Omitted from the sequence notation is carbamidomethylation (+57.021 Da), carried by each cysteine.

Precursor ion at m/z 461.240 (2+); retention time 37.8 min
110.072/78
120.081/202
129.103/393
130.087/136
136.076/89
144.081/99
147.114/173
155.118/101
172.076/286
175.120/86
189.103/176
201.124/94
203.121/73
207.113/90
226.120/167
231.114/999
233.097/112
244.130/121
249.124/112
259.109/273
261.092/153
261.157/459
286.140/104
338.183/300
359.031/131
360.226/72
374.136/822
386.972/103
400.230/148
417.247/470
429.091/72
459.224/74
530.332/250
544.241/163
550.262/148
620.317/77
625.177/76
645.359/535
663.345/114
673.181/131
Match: [Acetyl]-SFDIGVNK - 99%
Modified residues: acetylation on the N-terminus | Bond coverage: 6 of 7 | Source protein: Glycerophosphocholine cholinephosphodiesterase ENPP6 (ENPP6, Q6UWR7) | Protein's organism: Homo sapiens | Measured neutral mass: 920.465 Da | Order not shown by the fragments: S1-F2
Peak annotations: immonium F (120.081), y1-H2O (129.103), y1-NH3 (130.087), y1 (147.114), y2-NH3 (244.130), a2 (249.124), b2-H2O (259.109), y2 (261.157), internal DIG (286.140), y3 (360.226), b3-H2O (374.136), y4 (417.247), y5 (530.332), b5-H2O (544.241), y6 (645.359)

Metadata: The sample was taken from Homo sapiens. Digestion was done with trypsin. These are HCD spectra.